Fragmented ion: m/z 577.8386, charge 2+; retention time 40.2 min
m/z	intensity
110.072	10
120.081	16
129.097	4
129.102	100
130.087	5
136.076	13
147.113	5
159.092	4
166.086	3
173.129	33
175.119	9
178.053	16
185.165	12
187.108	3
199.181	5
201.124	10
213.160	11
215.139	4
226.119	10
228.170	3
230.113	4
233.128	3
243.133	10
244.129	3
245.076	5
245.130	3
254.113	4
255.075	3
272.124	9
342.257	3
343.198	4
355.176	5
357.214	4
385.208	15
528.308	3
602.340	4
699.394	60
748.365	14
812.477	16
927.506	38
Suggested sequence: VKDLPAWLGR [confident]
Chemical formula: C54H87N15O13
Calculated monoisotopic mass: 1153.6608 Da
Bond coverage: 6 of 9
Measured neutral mass: 1153.663 Da
Matched peaks:
699.394  y6+
927.506  y8+
812.477  y7+
175.119  y1+
355.176  internal-PAW
159.092  Imm-W
343.198  b3+
602.340  y5+
357.214  internal-KDL
228.170  b2+
528.308  y9++

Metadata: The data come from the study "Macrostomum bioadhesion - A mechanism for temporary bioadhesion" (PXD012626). The sample is from Macrostomum lignano. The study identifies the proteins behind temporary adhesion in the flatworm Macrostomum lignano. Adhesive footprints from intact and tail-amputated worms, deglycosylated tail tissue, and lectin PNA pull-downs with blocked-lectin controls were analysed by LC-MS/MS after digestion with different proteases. Recorded for this sample: strain: DV1; material: tail tissue; extract: deglycosylated. Protease for the digest: trypsin. Instrument = Q Exactive; fragmentation = HCD.